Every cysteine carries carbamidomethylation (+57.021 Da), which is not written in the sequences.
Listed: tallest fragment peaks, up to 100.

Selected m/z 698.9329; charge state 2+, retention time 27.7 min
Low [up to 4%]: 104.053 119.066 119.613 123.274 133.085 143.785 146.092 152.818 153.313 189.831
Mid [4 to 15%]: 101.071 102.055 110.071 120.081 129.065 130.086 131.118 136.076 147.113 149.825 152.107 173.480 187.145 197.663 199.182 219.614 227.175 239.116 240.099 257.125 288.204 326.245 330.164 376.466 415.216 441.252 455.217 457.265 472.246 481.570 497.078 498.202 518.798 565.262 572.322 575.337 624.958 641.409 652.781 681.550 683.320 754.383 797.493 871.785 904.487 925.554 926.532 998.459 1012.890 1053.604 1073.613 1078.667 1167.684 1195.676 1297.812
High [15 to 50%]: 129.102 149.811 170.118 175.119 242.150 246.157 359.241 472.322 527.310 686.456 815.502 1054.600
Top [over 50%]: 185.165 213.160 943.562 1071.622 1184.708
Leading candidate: VLLQQEK[hydroxyisobutyryl]IIAR
Confidence: good
Modified residues: hydroxyisobutyrylation on K7; Elemental formula: C63H113N17O18; Matched intensity: 64%; Backbone bonds with an ion: 9 of 10; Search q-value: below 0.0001; Source protein: Calcium-independent phospholipase A2-gamma (Pnpla8, Q8K1N1); Position in protein: 340-350; Neutral mass: 1395.851 Da
Peak labels: 175.119 -> y1, 246.157 -> y2, 359.241 -> y3, 472.322 -> y4, 686.456 -> y5, 815.502 -> y6, 943.562 -> y7, 1071.622 -> y8, 1184.708 -> y9, 213.160 -> b2, 326.245 -> b3, 797.493 -> y6-H2O, 925.554 -> y7-H2O, 926.532 -> y7-NH3, 1053.604 -> y8-H2O, 1054.600 -> y8-NH3, 527.310 -> y8-H2O++, 1167.684 -> y9-NH3, 185.165 -> a2, 199.182 -> internal-LL-CO, 227.175 -> internal-LL, 242.150 -> internal-LQ, 257.125 -> internal-QQ, 457.265 -> internal-EK[hydroxyisobutyryl]I, 101.071 -> imm. Q, 102.055 -> imm. E

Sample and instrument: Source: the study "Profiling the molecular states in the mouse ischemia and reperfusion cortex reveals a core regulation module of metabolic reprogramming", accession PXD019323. Material from Mus musculus was analysed. Protein digestion was performed with trypsin. MS2 spectra: HCD, acquired on Q Exactive Plus.